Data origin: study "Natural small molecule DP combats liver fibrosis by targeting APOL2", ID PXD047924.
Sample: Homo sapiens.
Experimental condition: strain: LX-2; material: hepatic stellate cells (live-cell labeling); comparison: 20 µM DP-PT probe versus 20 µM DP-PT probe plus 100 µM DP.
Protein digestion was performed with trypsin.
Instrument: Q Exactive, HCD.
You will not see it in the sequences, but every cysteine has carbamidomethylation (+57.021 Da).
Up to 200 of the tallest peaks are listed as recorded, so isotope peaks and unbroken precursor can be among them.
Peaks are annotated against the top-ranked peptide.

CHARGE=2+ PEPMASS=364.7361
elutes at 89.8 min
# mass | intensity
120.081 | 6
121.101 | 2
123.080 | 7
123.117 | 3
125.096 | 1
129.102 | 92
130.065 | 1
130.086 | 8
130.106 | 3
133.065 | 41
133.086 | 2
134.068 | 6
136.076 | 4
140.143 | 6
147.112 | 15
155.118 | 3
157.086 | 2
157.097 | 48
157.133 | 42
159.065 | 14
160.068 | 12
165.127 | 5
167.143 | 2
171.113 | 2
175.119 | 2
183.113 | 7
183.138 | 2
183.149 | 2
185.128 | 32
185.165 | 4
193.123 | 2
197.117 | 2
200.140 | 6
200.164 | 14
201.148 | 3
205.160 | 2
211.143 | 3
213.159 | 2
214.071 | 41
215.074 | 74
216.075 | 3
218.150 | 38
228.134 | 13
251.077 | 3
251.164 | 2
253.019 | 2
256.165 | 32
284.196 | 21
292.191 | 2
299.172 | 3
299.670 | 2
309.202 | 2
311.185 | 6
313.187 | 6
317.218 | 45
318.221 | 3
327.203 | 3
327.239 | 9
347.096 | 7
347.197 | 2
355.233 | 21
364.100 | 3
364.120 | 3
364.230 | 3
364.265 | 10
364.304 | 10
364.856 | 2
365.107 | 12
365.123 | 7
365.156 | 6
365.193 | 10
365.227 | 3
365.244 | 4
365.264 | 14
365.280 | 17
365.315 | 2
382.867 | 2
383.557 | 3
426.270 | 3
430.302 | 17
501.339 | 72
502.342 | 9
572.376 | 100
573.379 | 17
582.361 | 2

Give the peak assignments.
147.11 = y1, 218.15 = y2, 317.22 = y3, 430.30 = y4, 501.34 = y5, 572.38 = y6, 157.10 = b1, 228.13 = b2, 299.17 = b3, 582.36 = b6, 130.09 = y1-NH3, 129.10 = a1, 200.14 = a2, 157.13 = AI-CO internal, 171.11 = VA internal, 185.13 = AI internal, 185.17 = IV-CO internal, 213.16 = IV internal, 256.17 = AAI internal, 284.20 = AIV internal, 355.23 = AAIV internal, 130.11 = a1 isotope, 318.22 = y3 isotope, 502.34 = y5 isotope, 573.38 = y6 isotope

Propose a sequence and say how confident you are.
#1 [Carbamyl]-LAAIVAK [85%]

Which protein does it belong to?
Large ribosomal subunit protein uL13 (RPL13A, P40429), residues 19 to 25.